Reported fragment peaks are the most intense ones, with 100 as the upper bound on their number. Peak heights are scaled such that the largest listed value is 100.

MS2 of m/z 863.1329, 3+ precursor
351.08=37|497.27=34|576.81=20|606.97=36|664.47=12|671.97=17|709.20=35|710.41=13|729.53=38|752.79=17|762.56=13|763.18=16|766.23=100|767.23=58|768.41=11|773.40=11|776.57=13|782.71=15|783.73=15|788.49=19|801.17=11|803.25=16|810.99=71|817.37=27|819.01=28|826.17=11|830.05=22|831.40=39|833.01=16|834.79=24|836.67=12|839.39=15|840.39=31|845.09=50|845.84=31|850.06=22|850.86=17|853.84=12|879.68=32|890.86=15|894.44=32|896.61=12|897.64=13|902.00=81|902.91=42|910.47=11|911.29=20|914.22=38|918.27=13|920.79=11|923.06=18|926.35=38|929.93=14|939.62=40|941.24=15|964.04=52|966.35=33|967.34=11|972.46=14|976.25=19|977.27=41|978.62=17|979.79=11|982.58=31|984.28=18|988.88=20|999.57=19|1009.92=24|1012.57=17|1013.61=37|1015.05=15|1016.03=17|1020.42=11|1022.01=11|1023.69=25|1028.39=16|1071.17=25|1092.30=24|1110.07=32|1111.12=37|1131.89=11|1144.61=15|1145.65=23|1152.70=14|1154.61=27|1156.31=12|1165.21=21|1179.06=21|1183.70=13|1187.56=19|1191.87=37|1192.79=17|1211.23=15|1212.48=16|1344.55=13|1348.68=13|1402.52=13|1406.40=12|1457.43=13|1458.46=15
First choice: VLVTGAAGQIAYSLLYSIGN[Deamidated]GSVFGK selected as M+1 [0.60]
Neutral mass: 2586.377 Da (M+1 peak)
Assigned peaks: {"y3+": 351.08, "y7+": 709.20, "y8+": 766.23, "y10+": 966.35, "y15++": 803.25, "y20++": 1023.69, "y24++": 1187.56, "b10+": 910.47, "b12+": 1144.61, "b14+": 1344.55, "b15++": 729.53, "b16++": 810.99, "b19++": 939.62, "b24++": 1191.87, "b18-H2O++": 902.00, "y8+ M+1": 767.23, "y10+ M+1": 967.34}

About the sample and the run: Protease for the digest: trypsin. Fragmentation mode: CID. Low-resolution MS/MS; allow 0.5 m/z on fragment masses.